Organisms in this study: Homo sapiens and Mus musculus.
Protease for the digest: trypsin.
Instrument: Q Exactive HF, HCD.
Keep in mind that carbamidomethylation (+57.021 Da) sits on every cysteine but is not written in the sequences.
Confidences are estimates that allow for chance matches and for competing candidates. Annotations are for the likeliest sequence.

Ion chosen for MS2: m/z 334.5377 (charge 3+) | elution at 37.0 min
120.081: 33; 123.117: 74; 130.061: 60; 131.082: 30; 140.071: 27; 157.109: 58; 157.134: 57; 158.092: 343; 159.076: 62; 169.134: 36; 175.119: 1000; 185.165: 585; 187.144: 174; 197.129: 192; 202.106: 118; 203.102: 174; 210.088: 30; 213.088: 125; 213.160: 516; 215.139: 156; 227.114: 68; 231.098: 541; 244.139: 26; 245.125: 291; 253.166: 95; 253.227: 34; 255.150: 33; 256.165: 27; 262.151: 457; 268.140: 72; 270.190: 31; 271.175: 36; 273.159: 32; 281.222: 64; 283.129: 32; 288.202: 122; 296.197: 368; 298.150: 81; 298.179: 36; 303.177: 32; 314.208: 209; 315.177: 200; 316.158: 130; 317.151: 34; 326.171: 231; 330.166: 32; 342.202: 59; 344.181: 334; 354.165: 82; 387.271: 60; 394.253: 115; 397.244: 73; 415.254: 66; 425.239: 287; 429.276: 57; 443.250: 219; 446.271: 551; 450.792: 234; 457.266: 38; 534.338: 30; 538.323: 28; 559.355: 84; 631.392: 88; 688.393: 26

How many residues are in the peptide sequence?
Residues: 9.

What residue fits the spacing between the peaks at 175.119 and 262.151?
With a residue mass of 87.032, serine (S) matches the gap of 87.032.

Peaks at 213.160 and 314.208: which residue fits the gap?
Peak-to-peak difference 101.048; matches threonine (T), residue mass 101.048.

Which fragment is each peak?
175.119 = y1, 262.151 = y2, 446.271 = y4, 559.355 = y5, 688.393 = y6, 213.160 = b2, 314.208 = b3, 443.250 = b4, 157.109 = y1-H2O, 158.092 = y1-NH3, 244.139 = y2-H2O, 245.125 = y2-NH3, 315.177 = y3-H2O, 316.158 = y3-NH3, 271.175 = y5-H2O 2+, 296.197 = b3-H2O, 425.239 = b4-H2O, 538.323 = b5-H2O, 185.165 = a2, 415.254 = a4, 131.082 = internal-AS-CO, 159.076 = internal-AS, 187.144 = internal-LT-CO, 197.129 = internal-LT-H2O, 203.102 = internal-TE-CO, 213.088 = internal-TE-H2O, 215.139 = internal-LT, 231.098 = internal-TE, 326.171 = internal-LTE-H2O, 344.181 = internal-LTE, 457.266 = internal-LTEI

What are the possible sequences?
VLTEIIASR
Confidence in the match: 99%
Also possible: -

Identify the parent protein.
Annexin A5 (ANXA5, P08758, Homo sapiens), residues 109 to 117; it is shared, with other genes numbering 1.

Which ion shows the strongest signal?
Peak at m/z 175.119, assigned y1: the last residue (R), charge 1+.

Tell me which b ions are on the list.
b2, b3 and b4.